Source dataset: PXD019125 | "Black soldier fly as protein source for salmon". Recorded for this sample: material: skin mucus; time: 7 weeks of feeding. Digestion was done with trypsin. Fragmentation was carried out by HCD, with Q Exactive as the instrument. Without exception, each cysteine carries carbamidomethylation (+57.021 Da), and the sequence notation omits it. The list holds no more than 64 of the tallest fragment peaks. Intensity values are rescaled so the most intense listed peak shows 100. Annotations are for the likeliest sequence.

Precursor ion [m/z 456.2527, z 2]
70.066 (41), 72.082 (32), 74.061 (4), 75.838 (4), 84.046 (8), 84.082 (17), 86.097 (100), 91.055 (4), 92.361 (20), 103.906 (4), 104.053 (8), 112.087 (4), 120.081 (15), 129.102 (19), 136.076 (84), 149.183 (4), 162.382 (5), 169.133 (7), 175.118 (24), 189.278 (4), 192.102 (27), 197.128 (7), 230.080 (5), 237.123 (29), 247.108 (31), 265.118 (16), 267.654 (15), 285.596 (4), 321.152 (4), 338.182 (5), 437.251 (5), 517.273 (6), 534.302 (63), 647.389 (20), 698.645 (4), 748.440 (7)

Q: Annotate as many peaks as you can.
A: immonium P 70.07, immonium V 72.08, immonium L/I 86.10, immonium R-NH3 112.09, immonium Y 136.08, int(PV-CO) 169.13, y1 175.12, int(PV) 197.13, a2 237.12, b2-H2O 247.11, b2 265.12, y4²⁺ 267.65, y2-NH3 321.15, y2 338.18, y3 437.25, y4-NH3 517.27, y4 534.30, y5 647.39, y6 748.44

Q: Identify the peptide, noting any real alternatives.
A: YTLPVYR, very high

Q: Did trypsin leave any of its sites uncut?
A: Count: 0.

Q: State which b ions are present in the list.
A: b2.

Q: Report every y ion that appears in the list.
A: y1, y2, y3, y4, y5 and y6.